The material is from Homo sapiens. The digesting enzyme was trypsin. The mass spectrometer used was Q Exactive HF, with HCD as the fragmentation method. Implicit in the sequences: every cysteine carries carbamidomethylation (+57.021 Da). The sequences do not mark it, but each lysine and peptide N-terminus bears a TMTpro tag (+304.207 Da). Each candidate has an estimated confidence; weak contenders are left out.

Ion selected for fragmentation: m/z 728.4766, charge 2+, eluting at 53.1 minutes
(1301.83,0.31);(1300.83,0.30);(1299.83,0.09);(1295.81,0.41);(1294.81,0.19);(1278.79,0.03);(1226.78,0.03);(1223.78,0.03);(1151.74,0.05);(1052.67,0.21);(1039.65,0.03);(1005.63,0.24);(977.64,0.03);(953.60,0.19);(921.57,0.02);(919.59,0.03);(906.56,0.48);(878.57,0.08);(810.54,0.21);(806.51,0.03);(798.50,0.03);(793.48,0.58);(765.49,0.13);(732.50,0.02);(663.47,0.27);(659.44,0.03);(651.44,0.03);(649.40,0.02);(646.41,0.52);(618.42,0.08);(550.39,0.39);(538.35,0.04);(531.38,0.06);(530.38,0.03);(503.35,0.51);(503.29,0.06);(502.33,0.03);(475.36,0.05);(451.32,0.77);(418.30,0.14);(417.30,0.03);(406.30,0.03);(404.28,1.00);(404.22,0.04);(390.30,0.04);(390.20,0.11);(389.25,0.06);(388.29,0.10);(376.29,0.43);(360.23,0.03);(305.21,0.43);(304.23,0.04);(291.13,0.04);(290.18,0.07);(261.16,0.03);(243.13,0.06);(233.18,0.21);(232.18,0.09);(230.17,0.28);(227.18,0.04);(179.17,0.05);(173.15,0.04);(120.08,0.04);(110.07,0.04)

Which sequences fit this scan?
VVE(me)FLVK - high

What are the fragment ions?
Imm-F = 120.08, internal VE(me) = 243.13, internal FL = 261.16, internal E(me)F = 291.13, intact tag = 305.21, internal FLV = 360.23, a1 = 376.29, internal VE(me)F = 390.20, internal E(me)FL = 404.22, b1 = 404.28, y1 = 451.32, a2 = 475.36, b2 = 503.35, y2 = 550.39, a3 = 618.42, b3 = 646.41, y3 = 663.47, a4 = 765.49, b4 = 793.48, y4 = 810.54, a5 = 878.57, b5 = 906.56, y5 = 953.60, a6 = 977.64, b6 = 1005.63, y6 = 1052.67

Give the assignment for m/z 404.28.
The m/z 404.28 peak is b1, meaning the first residue (V), charge 1+.

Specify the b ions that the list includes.
b1, b2, b3, b4, b5 and b6.

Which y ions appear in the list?
y1, y2, y3, y4, y5 and y6.

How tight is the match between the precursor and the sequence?
The theoretical value, m/z 728.4752, yields a relative error of +2.0 ppm.